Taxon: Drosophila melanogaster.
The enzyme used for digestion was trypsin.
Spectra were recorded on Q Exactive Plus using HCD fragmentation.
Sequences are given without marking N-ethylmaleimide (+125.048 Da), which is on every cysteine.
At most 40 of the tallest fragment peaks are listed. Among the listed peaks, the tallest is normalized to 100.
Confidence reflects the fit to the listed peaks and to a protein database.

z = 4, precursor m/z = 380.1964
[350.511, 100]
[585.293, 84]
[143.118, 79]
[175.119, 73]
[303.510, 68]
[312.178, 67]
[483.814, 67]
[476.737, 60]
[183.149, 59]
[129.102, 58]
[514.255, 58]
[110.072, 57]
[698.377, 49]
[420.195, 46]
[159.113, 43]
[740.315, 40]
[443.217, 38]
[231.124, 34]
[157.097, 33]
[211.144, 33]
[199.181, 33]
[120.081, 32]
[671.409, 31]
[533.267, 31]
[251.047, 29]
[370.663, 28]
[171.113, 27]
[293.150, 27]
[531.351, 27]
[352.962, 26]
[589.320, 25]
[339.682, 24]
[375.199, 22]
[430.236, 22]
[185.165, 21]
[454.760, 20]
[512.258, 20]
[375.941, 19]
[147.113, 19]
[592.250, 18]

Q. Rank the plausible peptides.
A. NDDKHPLIAAMHR (confidence 0.99)

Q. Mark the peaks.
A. 585.293 y5; 175.119 y1; 303.510 y8+++; 312.178 y2; 514.255 y4; 110.072 immonium H; 698.377 y6; 443.217 y3; 293.150 y5++; 430.236 y11+++; 454.760 y8++; 375.941 prec-NH3++++; 592.250 b5-H2O

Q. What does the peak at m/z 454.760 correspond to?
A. At m/z 454.760 the ion is y8++, which denotes the last 8 residues (PLIAAMHR), charge 2+.

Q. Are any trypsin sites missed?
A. It contains 1, located after K4.

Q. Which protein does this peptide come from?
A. E3 SUMO-protein ligase RanBP2 (Nup358, A0A0B4K7J2), residues 782 to 794.

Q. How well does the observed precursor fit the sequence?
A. Theory gives m/z 380.1965; the error is then -0.3 ppm.